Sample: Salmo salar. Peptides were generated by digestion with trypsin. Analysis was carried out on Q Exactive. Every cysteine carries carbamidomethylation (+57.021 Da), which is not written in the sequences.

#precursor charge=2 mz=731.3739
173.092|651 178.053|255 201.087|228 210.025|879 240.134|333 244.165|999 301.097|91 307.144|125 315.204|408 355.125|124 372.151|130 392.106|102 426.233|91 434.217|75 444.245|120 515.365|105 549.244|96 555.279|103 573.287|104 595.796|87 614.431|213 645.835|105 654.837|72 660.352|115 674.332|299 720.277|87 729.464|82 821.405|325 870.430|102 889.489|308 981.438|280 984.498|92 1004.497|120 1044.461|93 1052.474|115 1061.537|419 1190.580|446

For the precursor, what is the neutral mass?
Multiplying (m/z − 1.00728) by 2 gives a neutral mass of 1460.733 Da.

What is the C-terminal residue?
K (lysine).

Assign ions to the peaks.
515.365 is y4; 614.431 is y5; 729.464 is y6; 889.489 is y7; 1061.537 is y9; 1190.580 is y10; 595.796 is y10(2+); 173.092 is b2; 244.165 is a3

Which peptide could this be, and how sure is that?
TAVEGDCDVVLRK
Probability correct: 99%